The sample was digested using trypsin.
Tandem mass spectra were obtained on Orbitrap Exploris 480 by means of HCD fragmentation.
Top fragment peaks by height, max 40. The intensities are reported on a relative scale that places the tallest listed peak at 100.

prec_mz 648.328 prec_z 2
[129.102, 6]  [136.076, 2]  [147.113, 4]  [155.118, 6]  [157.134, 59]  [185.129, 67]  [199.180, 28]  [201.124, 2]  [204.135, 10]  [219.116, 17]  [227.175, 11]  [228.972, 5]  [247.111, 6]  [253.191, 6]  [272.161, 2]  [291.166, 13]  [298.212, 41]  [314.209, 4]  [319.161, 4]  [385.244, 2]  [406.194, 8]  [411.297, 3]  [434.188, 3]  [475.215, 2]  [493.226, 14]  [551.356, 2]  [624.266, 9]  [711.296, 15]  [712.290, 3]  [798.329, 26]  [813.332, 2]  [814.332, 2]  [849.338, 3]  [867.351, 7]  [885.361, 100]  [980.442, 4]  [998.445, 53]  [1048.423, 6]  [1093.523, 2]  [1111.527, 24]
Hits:
* AIIISSSMSDSGK (0.99)
Molecular formula: C53H94N14O21S; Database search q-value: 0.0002; Neutral mass: 1294.641 Da; Order not shown by the fragments: A1-I2
Peak identities:
147.113 → y1
204.135 → y2
291.166 → y3
406.194 → y4
493.226 → y5
624.266 → y6
711.296 → y7
798.329 → y8
885.361 → y9
998.445 → y10
1111.527 → y11
185.129 → b2
298.212 → b3
411.297 → b4
129.102 → y1-H2O
475.215 → y5-H2O
867.351 → y9-H2O
980.442 → y10-H2O
1093.523 → y11-H2O
157.134 → a2
199.180 → int(II-CO)
201.124 → int(IS)
227.175 → int(II)
314.209 → int(IIS)